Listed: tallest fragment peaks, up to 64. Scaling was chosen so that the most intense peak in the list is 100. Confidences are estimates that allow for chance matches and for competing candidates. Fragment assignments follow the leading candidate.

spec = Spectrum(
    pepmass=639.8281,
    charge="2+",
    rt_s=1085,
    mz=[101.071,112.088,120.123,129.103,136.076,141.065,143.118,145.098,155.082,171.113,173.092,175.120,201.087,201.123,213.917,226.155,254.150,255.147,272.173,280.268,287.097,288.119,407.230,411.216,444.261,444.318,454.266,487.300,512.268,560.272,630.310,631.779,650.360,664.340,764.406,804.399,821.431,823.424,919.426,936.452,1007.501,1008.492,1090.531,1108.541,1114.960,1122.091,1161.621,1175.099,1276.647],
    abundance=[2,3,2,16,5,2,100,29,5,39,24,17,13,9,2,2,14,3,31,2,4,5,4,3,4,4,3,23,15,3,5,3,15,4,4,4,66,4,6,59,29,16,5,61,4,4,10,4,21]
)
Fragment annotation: 175.120 (y1), 272.173 (y2), 487.300 (y4), 650.360 (y5), 764.406 (y6), 821.431 (y7), 411.216 (y7++), 936.452 (y8), 1007.501 (y9), 1108.541 (y10), 171.113 (b2), 255.147 (y2-NH3), 804.399 (y7-NH3), 919.426 (y8-NH3), 1090.531 (y10-H2O), 254.150 (b3-H2O), 143.118 (a2), 145.098 (int(TA-CO)), 155.082 (int(TA-H2O)), 173.092 (int(TA)), 201.123 (int(VT)), 226.155 (int(KP)), 287.097 (int(DGN)), 288.119 (int(TAD)), 112.088 (immonium R-NH3), 136.076 (immonium Y)
Sequence: AVTADGNYSKPR (0.99)
Elemental formula: C54H87N17O19; Precursor error: +4.1 ppm; Matched intensity: 79%; Protein: Uncharacterized protein (HMPREF9195_01049, A0AA87TF90); Protein positions: 529-540

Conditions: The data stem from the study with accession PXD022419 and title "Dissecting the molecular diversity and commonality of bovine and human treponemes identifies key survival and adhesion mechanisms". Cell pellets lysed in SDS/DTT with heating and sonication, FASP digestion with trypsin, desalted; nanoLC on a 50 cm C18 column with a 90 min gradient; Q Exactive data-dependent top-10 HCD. The sample: material: cell pellet. Digest: trypsin. The instrument in this experiment was Q Exactive.